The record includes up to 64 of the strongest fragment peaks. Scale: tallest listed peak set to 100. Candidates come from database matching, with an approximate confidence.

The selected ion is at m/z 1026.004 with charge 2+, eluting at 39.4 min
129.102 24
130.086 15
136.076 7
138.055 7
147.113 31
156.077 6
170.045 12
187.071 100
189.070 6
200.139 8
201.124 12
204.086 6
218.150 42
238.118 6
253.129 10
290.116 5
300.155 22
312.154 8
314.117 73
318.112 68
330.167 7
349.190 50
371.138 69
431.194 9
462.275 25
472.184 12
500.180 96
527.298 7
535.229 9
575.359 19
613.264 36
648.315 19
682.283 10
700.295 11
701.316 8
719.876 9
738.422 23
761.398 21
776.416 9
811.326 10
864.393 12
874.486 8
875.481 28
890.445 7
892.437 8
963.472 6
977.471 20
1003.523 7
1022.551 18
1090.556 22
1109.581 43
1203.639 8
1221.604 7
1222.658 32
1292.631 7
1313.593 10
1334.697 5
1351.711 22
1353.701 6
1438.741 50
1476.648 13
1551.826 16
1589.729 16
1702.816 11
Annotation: 187.07 int(GE) | 500.18 b5 | 314.12 b3 | 371.14 b4 | 318.11 int(MGE) | 349.19 y3 | 1438.74 y12 | 1109.58 y9 | 218.15 y2 | 613.26 b6 | 1222.66 y10 | 147.11 y1 | 875.48 y7 | 462.28 y4 | 129.10 y1-H2O | 738.42 y6 | 300.16 int(GEL) | 1351.71 y11 | 575.36 y5 | 1022.55 y8 | 1551.83 y13 | 1589.73 b14 | 130.09 y1-NH3 | 1476.65 b13 | 472.18 a5 | 201.12 y2-NH3 | 700.30 b7 | 1702.82 b15 | 1313.59 b12 | 682.28 b7-H2O | 811.33 b8-H2O | 431.19 int(MGEL) | 776.42 y13 2+ | 719.88 y12 2+ | 535.23 int(SFHY) | 200.14 y2-H2O | 312.15 int(ELS-H2O) | 136.08 immonium Y | 527.30 int(HYLI) | 330.17 int(ELS) | 189.07 int(MG)
Proposed peptide: (pyro)-QAMGELSELSFHYLIMAK (prob. 0.99)
Mods: cyclisation to pyroglutamate on the N-terminus | Molecular formula: C93H143N21O27S2 | Calculated mass: 2049.9904 Da | Cleavages seen: 15 of 17 | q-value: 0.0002 | Protein match: Pregnancy zone protein (PZP, P20742) | Organism: Homo sapiens | Observed mass: 2049.993 Da

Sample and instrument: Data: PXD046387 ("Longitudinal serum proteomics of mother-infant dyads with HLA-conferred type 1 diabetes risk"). Biological source: Homo sapiens. Proteolysis: trypsin. Instrument: Q Exactive HF, HCD.